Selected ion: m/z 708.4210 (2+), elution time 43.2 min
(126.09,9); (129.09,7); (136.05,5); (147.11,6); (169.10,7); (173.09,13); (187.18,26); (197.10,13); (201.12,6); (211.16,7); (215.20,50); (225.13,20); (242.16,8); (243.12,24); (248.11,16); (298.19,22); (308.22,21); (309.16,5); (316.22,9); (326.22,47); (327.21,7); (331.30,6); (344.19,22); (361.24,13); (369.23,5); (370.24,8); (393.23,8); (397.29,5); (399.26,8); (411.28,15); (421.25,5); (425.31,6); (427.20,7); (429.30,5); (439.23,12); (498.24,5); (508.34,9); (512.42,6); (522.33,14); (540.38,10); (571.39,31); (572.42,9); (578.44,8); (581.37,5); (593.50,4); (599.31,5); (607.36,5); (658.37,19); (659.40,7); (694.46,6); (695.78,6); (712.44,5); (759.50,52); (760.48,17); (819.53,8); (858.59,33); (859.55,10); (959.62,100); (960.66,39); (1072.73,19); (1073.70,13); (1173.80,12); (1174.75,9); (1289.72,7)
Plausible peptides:
1) ELTITVTSPLITK	0.99
Calculated mass: 1414.8283 Da
Precursor error: -0.6 ppm
Explained intensity: 67%
Bond coverage: 10 of 12
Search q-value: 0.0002
Taxon: Ruminiclostridium cellulolyticum
Interpreted peaks: 147.11 y1, 248.11 y2, 361.24 y3, 571.39 y5, 658.37 y6, 759.50 y7, 858.59 y8, 959.62 y9, 1072.73 y10, 1173.80 y11, 243.12 b2, 344.19 b3, 129.09 y1-18, 578.44 y11-18^2, 225.13 b2-18, 326.22 b3-18, 439.23 b4-18, 540.38 b5-18, 215.20 a2, 316.22 a3, 429.30 a4, 572.42 y5 13C, 659.40 y6 13C, 760.48 y7 13C, 859.55 y8 13C, 960.66 y9 13C, 1073.70 y10 13C, 1174.75 y11 13C

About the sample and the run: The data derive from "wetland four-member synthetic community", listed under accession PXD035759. Recorded for this sample: organism: Ruminiclostridium cellulolyticum + Desulfovibrio vulgaris + Methanospirillum hungatei + Methanosaeta concilii; strain: H10 + Hildenborough + JF-1 + GP6; material: cells (quad-culture cell pellet); medium: modified VM medium with 10 g/L cellulose. The proteins had been digested by trypsin. MS/MS on LTQ Orbitrap Elite, fragmentation by HCD. Expect fragment mass errors of up to 0.5 m/z.